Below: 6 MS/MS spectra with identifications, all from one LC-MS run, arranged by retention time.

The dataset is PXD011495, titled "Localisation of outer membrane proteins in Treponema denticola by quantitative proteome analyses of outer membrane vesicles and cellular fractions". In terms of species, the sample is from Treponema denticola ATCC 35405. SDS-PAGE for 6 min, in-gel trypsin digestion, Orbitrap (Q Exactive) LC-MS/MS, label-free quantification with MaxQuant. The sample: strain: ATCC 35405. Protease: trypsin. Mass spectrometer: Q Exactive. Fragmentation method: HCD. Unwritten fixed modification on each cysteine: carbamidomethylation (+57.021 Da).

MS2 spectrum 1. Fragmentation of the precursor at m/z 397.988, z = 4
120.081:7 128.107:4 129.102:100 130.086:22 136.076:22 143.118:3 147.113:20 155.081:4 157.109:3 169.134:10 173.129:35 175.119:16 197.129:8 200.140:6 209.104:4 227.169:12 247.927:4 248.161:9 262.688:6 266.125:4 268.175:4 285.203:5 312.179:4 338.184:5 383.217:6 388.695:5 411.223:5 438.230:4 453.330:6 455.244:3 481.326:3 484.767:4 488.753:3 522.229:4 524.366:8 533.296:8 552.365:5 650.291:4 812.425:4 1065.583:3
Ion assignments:
y1 +K: 147.113
y7: 812.425
y8^2+ +P: 455.244
b2 +RK: 285.203
b4 +PV: 481.326
b5 +A: 552.365
y1-H2O: 129.102
y1-NH3: 130.086
b2-NH3: 268.175
a4: 453.330
a5: 524.366
Rank 1: RKPVAKPGTEHQIK
Estimated probability: 90%
Alternative assignments: -
Modifications: none
Protein's organism: Treponema denticola

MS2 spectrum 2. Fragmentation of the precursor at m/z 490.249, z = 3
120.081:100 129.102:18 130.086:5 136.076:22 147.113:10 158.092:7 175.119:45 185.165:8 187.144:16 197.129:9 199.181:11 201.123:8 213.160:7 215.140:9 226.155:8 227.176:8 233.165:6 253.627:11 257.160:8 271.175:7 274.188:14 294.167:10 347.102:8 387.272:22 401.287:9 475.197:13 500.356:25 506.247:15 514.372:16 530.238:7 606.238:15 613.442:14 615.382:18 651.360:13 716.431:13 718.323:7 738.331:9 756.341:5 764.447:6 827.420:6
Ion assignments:
y1 +R: 175.119
y2 +V: 274.188
y3 +I: 387.272
y4 +L: 500.356
y5 +D: 615.382
y6 +T: 716.431
b4: 475.197
b5 +M: 606.238
y1-NH3: 158.092
y2-NH3: 257.160
internal IV-CO: 185.165
internal LI-CO: 199.181
internal IV: 213.160
internal LI: 227.176
internal GEC: 347.102
F immonium: 120.081
Rank 1: KGECMFTDLIVR
Estimated probability: 99%
Alternative assignments: -
Modifications: only the fixed ones
Protein's organism: Treponema denticola

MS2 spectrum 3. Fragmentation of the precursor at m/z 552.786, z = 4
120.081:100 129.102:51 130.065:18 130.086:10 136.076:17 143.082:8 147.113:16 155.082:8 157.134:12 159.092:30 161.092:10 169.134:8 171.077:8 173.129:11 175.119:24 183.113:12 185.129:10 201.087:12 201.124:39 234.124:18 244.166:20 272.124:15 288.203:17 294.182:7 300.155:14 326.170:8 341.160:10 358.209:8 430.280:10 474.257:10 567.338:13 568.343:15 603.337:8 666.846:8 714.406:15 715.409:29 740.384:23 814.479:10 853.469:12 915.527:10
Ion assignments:
y1 +R: 175.119
y2 +L: 288.203
y5 +HWE: 740.384
y6 +L: 853.469
y11^2+: 666.846
b2 +IA: 185.129
b3 +D: 300.155
a2: 157.134
F immonium: 120.081
W immonium: 159.092
Rank 1: IADIGTTGFSTGPHLHWELR
Estimated probability: 90%
Alternative assignments: -
Modifications: none
Protein's organism: Treponema denticola

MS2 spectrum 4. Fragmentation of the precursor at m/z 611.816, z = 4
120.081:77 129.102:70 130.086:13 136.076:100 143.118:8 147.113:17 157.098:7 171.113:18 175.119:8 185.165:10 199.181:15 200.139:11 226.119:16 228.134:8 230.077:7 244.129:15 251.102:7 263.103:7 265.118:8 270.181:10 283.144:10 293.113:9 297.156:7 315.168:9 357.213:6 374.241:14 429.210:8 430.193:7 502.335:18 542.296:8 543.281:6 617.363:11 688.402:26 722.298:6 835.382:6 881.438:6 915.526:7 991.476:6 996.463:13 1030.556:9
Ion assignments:
y1 +K: 147.113
y3 +NI: 374.241
y4 +K: 502.335
y5 +D: 617.363
y6 +A: 688.402
y8 +NL: 915.526
y9 +D: 1030.556
b2 +LG: 171.113
b3 +V: 270.181
y1-H2O: 129.102
y1-NH3: 130.086
y3-NH3: 357.213
a2: 143.118
internal GV: 157.098
internal KA: 200.139
internal NL: 228.134
internal DN: 230.077
internal DK: 244.129
internal FD: 263.103
internal YE-CO: 265.118
internal YE: 293.113
internal DKA: 315.168
internal ADKN: 429.210
internal DKAD: 430.193
F immonium: 120.081
Y immonium: 136.076
Rank 1: LGVIDKADYEYFDNLADKNIK
Estimated probability: 90%
Alternative assignments: -
Modifications: none
Protein's organism: Treponema denticola

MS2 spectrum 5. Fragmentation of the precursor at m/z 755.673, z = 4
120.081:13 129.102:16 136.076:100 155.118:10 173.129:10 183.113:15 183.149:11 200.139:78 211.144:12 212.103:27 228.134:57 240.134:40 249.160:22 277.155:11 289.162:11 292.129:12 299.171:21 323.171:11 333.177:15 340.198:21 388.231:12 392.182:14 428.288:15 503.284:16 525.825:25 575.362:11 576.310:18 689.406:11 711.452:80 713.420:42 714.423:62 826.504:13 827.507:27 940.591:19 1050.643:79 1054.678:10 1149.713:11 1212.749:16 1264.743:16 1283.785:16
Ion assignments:
y3 +GGR: 289.162
y4 +V: 388.231
y7 +PLI: 711.452
y10 +PNK: 1050.643
y10^2+: 525.825
y11 +V: 1149.713
y11^2+: 575.362
y12 +D: 1264.743
b3-H2O: 240.134
internal GAY: 292.129
internal PNK: 340.198
internal YID: 392.182
internal PLHLD: 576.310
Y immonium: 136.076
Rank 1: GSLYEPLHLDILGAYIDVPNKPLIVGGR
Estimated probability: 90%
Alternative assignments: -
Modifications: none
Protein's organism: Treponema denticola
Apparently also in the isolation window: NLAGTLILPLGIGEK, charge 2, m/z 754.96; its peaks: b2 228.134, b3 299.171, y3 333.177, y5 503.284, y7 713.420, y8 826.504

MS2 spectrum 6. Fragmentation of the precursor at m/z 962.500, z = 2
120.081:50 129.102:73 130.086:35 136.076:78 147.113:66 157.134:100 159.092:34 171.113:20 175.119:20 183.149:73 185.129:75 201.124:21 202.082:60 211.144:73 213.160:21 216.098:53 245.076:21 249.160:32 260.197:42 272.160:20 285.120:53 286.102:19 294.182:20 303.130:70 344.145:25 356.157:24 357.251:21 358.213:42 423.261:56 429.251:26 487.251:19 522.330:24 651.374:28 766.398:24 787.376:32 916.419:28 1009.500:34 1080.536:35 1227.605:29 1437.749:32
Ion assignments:
y1 +K: 147.113
y2 +L: 260.197
y3 +Y: 423.261
y4 +V: 522.330
y5 +E: 651.374
y6 +D: 766.398
y8 +GW: 1009.500
y9 +A: 1080.536
y10 +F: 1227.605
y12 +PL: 1437.749
b2 +AL: 185.129
b3 +S: 272.160
b5 +NT: 487.251
y1-H2O: 129.102
y1-NH3: 130.086
a2: 157.134
internal PL-CO: 183.149
internal LS: 201.124
internal SN: 202.082
internal PL: 211.144
internal NT: 216.098
internal DE: 245.076
internal SNT-H2O: 285.120
internal SNT: 303.130
internal DEV: 344.145
internal PLF: 358.213
internal PLFA: 429.251
F immonium: 120.081
Y immonium: 136.076
W immonium: 159.092
Rank 1: ALSNTPLFAGWDEVYLK
Estimated probability: 99%
Alternative assignments: -
Modifications: none
Protein's organism: Treponema denticola